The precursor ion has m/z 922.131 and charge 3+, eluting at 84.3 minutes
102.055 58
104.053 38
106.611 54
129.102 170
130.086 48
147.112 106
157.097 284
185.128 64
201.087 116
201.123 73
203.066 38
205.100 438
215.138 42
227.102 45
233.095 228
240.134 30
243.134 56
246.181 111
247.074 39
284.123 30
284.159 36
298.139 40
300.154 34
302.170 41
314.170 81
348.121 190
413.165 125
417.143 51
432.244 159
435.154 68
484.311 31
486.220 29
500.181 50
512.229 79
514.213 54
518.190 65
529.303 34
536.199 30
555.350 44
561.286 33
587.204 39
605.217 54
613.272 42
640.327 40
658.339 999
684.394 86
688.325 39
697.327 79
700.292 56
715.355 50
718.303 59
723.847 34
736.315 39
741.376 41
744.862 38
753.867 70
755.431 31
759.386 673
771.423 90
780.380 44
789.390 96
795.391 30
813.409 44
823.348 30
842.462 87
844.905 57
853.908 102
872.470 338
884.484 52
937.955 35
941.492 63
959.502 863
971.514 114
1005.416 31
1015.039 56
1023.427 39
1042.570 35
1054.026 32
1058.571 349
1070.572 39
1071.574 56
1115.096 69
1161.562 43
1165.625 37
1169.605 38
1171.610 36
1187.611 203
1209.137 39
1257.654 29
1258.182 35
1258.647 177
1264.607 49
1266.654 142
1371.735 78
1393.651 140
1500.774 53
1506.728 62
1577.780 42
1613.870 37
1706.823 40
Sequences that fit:
- TMDSTSLSAEKLELAEVSLTPEGEVK	confident
Molecular formula: C117H198N28O46S | Theoretical neutral mass: 2763.3736 Da | Explained intensity: 84% | Species: Marchantia polymorpha | Neutral mass: 2763.371 Da
Assigned peaks:
658.339  y_6+
959.502  y_9+
759.386  y_7+
205.100  a_2+
1058.571  y_10+
872.470  y_8+
233.095  b_2+
1187.611  y_11+
348.121  b_3+
1258.647  y_12+
129.102  y_1-H2O+
432.244  y_4+
1266.654  y_24++
1393.651  b_13+
413.165  PEGE internal
201.087  AE internal
971.514  y_18++
246.181  y_2+
147.112  y_1+
853.908  b_16++
789.390  b_15++
314.170  ELA internal
697.327  b_13++
1371.735  y_13+
201.123  SL internal
753.867  b_14++
1115.096  y_21++
435.154  b_4+
518.190  b_5-H2O+
185.128  LA internal
941.492  y_9-H2O+
1506.728  b_14+
718.303  b_7-H2O+
102.055  immonium E
844.905  b_16-H2O++
1015.039  y_19++
243.134  LE internal
1071.574  y_20++
605.217  b_6-H2O+
1500.774  y_14+
417.143  b_4-H2O+
1264.607  b_12+
130.086  y_1-NH3+
227.102  PE internal
780.380  b_15-H2O++
1577.780  b_15+
215.138  LT internal
302.170  TSL internal
741.376  y_7-H2O+
640.327  y_6-H2O+
1706.823  b_16+
688.325  b_13-H2O++
736.315  b_7+
247.074  MD internal
1023.427  b_10+
1209.137  y_23++
203.066  DS internal
744.862  b_14-H2O++
1169.605  y_11-H2O+
104.053  immonium M
1165.625  y_22++
1613.870  y_15+
284.159  TSL-H2O internal
937.955  b_18-H2O++
300.154  AEV internal
561.286  y_5+
1054.026  b_20++
1005.416  b_10-H2O+
484.311  KLEL internal
823.348  b_8+
284.123  PEG internal
536.199  b_5+

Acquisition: The analysed material came from Marchantia polymorpha. Conditions of this sample: run type: fraction series; material: thallus with rhizoids; pooled conditions: Tak-1, Tak-2, Mpfer-1, Mpmri-1; extract: strong cation exchange fractionation; fraction: SCX fraction 7. Proteolysis: trypsin. Mass spectrometer: Q Exactive Plus. Fragmentation method: HCD.